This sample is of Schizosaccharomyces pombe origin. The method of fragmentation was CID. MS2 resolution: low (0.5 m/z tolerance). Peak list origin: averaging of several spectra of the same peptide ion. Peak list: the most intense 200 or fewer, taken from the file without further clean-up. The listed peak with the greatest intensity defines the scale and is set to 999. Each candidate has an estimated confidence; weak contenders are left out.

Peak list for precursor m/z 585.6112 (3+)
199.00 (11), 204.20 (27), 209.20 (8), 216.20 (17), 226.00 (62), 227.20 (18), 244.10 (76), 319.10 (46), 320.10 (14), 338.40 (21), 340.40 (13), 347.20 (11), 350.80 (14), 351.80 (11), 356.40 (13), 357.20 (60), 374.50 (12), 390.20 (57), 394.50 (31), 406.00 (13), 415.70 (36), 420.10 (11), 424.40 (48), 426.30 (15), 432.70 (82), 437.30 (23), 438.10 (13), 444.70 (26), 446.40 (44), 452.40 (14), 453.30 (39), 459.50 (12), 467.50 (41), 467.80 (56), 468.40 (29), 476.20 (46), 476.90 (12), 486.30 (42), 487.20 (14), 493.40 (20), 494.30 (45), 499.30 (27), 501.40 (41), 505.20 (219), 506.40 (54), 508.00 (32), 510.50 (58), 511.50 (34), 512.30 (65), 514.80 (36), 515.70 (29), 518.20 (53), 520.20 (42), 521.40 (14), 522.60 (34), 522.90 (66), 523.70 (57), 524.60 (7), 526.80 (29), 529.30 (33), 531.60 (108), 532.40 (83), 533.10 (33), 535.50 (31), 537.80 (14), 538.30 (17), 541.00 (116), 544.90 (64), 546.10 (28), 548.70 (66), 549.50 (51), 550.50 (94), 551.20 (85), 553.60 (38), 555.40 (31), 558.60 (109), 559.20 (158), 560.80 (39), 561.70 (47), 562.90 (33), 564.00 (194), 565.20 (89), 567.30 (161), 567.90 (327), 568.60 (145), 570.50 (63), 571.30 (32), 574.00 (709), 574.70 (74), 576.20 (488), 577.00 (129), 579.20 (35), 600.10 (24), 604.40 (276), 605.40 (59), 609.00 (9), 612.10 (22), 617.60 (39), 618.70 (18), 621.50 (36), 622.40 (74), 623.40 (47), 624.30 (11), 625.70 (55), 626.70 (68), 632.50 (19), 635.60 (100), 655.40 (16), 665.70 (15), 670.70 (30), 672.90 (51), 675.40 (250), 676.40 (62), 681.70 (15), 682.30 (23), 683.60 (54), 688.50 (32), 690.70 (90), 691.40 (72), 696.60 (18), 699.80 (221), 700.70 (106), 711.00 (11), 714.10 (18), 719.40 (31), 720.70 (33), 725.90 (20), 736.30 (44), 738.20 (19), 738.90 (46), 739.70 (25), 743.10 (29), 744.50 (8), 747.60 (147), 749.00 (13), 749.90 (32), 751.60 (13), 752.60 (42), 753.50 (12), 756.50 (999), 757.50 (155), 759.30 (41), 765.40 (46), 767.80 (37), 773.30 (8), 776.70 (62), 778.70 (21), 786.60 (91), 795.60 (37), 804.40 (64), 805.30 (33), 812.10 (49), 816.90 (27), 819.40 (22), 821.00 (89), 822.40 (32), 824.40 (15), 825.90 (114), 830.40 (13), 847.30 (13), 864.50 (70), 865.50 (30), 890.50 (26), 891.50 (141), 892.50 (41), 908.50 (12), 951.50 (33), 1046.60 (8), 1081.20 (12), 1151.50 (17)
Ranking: {"NELEHLQSEAVDADGK": "99%"}
Mods: none | Cleavages seen: 11 of 15 | From protein: Nucleoporin nup211 (nup211, O74424) | Position in protein: 1505-1520 | Protein's organism: Schizosaccharomyces pombe | Order taken from the database: H5-Q7, A13-D14, G15-K16
Fragment matches:
m/z 204.20: y2+
m/z 244.10: b2+
m/z 357.20: b3+
m/z 390.20: y4+
m/z 432.70: b7++
m/z 486.30: b4+
m/z 487.20: b4+ M+1
m/z 505.20: y5+
m/z 506.40: y5+ M+1
m/z 541.00: b9++
m/z 576.20: b10++
m/z 604.40: y6+
m/z 635.60: y12++
m/z 675.40: y7+
m/z 676.40: y7+ M+1
m/z 699.80: y13++
m/z 747.60: y14-H2O++
m/z 756.50: y14++
m/z 804.40: y8+
m/z 805.30: y8+ M+1
m/z 821.00: y15++
m/z 864.50: b7+
m/z 865.50: b7+ M+1
m/z 891.50: y9+
m/z 892.50: y9+ M+1
m/z 951.50: b8+